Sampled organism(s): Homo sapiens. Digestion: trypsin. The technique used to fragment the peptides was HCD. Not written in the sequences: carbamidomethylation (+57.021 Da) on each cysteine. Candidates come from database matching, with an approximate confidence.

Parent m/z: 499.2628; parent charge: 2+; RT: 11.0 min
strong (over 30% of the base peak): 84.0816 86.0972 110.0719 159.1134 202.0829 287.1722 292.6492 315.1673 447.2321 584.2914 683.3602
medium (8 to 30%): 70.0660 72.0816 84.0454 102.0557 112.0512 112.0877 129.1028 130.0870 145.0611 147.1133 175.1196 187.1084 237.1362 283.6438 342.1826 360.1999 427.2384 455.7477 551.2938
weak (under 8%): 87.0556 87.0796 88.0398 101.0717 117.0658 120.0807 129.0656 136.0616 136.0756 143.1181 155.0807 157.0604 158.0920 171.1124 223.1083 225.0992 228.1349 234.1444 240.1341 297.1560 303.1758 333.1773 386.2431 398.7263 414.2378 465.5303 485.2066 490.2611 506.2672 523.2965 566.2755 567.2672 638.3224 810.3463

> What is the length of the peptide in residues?
The peptide has 11 residues.

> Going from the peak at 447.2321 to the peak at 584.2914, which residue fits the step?
The gap equals 137.0593 and corresponds to histidine (H), which has a residue mass of 137.0589.

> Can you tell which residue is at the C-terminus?
R (arginine).

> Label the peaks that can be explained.
- 72.0816: imm(V)
- 86.0972: imm(L/I)
- 101.0717: internal GA-CO
- 110.0719: imm(H)
- 112.0877: imm(R-NH3)
- 117.0658: a2
- 129.0656: internal GA
- 143.1181: internal GL-CO
- 145.0611: b2
- 158.0920: y1-NH3
- 171.1124: internal GL
- 175.1196: y1
- 202.0829: b3
- 225.0992: internal HS
- 228.1349: internal GGL
- 237.1362: internal VH
- 283.6438: y6-H2O²⁺
- 287.1722: a4
- 292.6492: y6²⁺
- 297.1560: b4-H2O
- 303.1758: y3
- 315.1673: b4
- 333.1773: y7-H2O²⁺
- 342.1826: y7²⁺
- 360.1999: y4
- 386.2431: a5
- 398.7263: y8²⁺
- 414.2378: b5
- 427.2384: y9²⁺
- 447.2321: y5
- 455.7477: y10²⁺
- 490.2611: precursor-H2O²⁺
- 523.2965: a6
- 551.2938: b6
- 566.2755: y6-H2O
- 567.2672: y6-NH3
- 584.2914: y6
- 638.3224: b7
- 683.3602: y7

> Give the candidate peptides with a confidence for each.
1. SGGLVHSGGAR - 90%
2. SNLNEHRK - 5%
Another sequence also explains some of the peaks.